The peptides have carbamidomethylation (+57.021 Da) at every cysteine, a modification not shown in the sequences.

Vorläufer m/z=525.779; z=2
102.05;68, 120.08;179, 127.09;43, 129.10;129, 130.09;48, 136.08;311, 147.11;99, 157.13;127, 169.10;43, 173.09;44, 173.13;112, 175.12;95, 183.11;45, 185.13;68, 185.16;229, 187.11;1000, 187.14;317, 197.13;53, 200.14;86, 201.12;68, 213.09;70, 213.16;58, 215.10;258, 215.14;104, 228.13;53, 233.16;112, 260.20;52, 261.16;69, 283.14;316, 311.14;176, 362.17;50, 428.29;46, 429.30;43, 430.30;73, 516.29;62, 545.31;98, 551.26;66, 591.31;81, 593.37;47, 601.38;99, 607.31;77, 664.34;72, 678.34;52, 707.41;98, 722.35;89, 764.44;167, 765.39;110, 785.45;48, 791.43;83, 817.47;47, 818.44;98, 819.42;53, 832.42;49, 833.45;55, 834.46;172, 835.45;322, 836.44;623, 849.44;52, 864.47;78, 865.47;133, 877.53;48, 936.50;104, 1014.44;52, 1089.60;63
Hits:
* DVENYGLLK - 0.99
Mods: none | Elemental formula: C47H75N11O16 | Order not fixed by the main ion series: D1-V2, G6-L7
Explained peaks: 147.11: y_1 | 260.20: y_2 | 430.30: y_4 | 593.37: y_5 | 707.41: y_6 | 836.44: y_7 | 215.10: b_2 | 129.10: y_1-H2O | 130.09: y_1-NH3 | 818.44: y_7-H2O | 819.42: y_7-NH3 | 187.11: a_2 | 102.05: imm(E) | 136.08: imm(Y)

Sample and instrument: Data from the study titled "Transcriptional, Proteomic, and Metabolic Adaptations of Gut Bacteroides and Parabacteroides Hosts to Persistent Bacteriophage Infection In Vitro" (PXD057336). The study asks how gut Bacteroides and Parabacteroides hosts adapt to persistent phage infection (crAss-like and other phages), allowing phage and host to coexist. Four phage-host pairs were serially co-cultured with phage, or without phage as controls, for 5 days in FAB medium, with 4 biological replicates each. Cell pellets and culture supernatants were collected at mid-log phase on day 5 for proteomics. enzyme=trypsin. Fragmentation was carried out by HCD, with Orbitrap Exploris 480 as the instrument.